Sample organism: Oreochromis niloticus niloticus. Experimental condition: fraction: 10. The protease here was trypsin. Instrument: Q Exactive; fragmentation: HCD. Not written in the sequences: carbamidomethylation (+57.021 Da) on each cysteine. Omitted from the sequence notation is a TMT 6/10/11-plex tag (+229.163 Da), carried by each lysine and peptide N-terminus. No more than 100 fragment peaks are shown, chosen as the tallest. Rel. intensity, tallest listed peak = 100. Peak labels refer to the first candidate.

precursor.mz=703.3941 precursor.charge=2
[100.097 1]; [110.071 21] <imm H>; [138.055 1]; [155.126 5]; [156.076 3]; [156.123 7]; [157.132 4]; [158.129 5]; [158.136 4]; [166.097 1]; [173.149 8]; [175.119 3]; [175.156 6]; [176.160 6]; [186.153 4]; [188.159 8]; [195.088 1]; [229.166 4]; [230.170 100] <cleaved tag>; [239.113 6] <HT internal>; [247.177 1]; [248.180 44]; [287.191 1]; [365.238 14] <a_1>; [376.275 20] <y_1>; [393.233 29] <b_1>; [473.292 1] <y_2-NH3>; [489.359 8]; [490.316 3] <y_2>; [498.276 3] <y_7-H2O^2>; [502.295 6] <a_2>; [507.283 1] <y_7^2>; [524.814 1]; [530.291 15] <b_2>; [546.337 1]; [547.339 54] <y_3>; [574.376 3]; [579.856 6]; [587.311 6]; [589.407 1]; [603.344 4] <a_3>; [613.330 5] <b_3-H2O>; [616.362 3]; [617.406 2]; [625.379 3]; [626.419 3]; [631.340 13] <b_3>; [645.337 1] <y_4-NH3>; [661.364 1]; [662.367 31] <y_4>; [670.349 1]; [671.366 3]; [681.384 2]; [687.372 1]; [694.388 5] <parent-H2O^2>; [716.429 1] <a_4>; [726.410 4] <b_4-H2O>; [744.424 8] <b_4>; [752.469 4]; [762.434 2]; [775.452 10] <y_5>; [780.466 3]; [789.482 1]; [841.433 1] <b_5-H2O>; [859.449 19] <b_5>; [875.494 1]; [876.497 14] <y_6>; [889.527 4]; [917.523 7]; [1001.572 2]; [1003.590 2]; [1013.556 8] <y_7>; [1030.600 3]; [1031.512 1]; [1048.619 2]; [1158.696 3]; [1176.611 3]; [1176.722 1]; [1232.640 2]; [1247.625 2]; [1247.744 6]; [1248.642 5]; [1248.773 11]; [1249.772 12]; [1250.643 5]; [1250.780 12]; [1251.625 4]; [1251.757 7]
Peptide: YHTIN(deam)GNK - 0.99
Mods: deamidation on N5 | Neutral mass: 1404.774 Da